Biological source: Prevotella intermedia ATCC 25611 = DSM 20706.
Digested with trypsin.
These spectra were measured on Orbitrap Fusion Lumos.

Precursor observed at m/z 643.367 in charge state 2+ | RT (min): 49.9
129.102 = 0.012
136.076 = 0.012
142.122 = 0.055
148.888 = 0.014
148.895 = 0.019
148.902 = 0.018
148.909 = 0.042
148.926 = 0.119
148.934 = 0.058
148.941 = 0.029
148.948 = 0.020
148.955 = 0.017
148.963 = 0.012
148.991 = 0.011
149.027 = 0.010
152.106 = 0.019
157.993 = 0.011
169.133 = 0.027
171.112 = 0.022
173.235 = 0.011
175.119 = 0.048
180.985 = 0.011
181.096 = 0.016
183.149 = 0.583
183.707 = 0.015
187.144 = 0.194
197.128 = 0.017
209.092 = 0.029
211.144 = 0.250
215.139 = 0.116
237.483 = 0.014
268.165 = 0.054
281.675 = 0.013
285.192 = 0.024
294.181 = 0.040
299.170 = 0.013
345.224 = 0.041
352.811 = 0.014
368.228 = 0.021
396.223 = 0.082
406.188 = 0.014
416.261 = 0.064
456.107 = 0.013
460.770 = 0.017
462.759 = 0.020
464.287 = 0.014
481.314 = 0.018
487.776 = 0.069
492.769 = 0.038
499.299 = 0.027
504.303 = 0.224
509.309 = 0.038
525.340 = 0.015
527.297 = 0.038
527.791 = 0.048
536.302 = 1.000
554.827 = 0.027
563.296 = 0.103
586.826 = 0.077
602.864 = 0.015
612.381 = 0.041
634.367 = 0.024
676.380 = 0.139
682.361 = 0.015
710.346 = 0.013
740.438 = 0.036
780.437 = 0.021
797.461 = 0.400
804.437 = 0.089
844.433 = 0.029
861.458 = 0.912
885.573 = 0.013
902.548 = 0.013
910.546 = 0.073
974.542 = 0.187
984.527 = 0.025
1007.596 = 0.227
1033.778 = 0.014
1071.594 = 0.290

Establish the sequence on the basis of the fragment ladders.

Precursor (2+) at m/z 643.367: neutral mass 1284.719 Da.

y ladder (C-terminus first), start = water + proton (19.018):
y1 175.119: +156.101 = R
y3 345.224: +170.105 = a gap that fits A + V, or G + L/I (order open)
y4 416.261: +71.037 = A
y5 563.296: +147.035 = M(+15.99)
y6 676.380: +113.084 = L/I
y7 804.437: +128.057 = Q
y8 861.458: +57.021 = G
y9 974.542: +113.084 = L/I
y10 1071.594: +97.052 = P
Going from the last y ion to the whole peptide (MH+): 214.13 = a gap that fits L/I + T (order open)

Putting the steps together: <gap 214.13>PLGQLM[Oxidation]A<gap 170.105>R. This is not a full sequence. L is written for L/I.

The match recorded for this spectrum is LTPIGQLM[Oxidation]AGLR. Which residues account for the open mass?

The gap of 214.13 is LT, calculated 214.132.
The gap of 170.105 is GL, calculated 170.106.
The peptide's calculated mass is 1284.722 Da.

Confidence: confident, 99%
Peak assignments: y1 at 175.119, y3 at 345.224, y4 at 416.261, y5 at 563.296, y6 at 676.380, y7 at 804.437, y8 at 861.458, y9 at 974.542, y9++ at 487.776, y10 at 1071.594, y10++ at 536.302, y11++ at 586.826, b2 at 215.139, y5-CH4SO at 499.299, y6-CH4SO at 612.381, y7-CH4SO at 740.438, y8-CH4SO at 797.461, y8-NH3 at 844.433, y9-CH4SO at 910.546, y10-CH4SO at 1007.596, y10-CH4SO++ at 504.303, y10-NH3++ at 527.791, y11-CH4SO++ at 554.827, b2-H2O at 197.128, b3-H2O at 294.181, b5-H2O at 464.287, a2 at 187.144, precursor-H2O++ at 634.367, internal IG at 171.112, internal PI-CO at 183.149, internal PI at 211.144, internal PIG at 268.165, internal IGQ at 299.170, internal PIGQ at 396.223, internal PIGQL at 509.309